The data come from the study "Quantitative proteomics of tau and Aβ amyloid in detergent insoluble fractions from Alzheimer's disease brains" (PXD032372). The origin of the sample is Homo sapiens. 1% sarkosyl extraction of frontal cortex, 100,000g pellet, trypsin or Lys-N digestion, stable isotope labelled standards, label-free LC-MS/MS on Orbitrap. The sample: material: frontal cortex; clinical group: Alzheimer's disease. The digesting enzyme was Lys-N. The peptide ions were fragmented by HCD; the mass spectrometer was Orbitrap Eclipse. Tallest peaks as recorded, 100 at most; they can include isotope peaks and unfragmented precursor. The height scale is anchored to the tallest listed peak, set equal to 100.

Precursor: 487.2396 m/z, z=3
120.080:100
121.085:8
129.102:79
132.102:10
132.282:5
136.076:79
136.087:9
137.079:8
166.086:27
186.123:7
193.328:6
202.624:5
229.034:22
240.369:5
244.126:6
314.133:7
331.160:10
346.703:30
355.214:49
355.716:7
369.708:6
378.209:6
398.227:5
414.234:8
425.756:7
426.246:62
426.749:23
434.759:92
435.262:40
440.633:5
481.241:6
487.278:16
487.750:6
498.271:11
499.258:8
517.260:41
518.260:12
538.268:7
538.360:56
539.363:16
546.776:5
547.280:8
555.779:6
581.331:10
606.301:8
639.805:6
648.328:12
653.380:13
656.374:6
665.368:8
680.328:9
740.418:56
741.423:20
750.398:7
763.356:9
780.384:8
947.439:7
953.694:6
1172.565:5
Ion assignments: y1 +F = 166.086; y6 = 665.368; y7 +D = 780.384; b5 = 517.260; b6 +Y = 680.328; b10²⁺ = 547.280; y6-NH3 = 648.328; y7-NH3 = 763.356; b5-H2O = 499.258; b10-H2O²⁺ = 538.268; precursor-H2O³⁺ = 481.241; DGKL internal = 414.234; imm(F) = 120.080; imm(Y) = 136.076; imm(F) iso1 = 121.085; imm(Y) iso1 = 137.079; b5 iso1 = 518.260
Sequence: KSVSDYDGKLSNF [fairly confident]
Mods: none
Formula: C64H98N16O23
Intensity explained: 32%
Cleavages seen: 5 of 12
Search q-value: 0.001
Species: Homo sapiens
Residues whose order the peaks leave open: K1-D5, G8-L10, S11-N12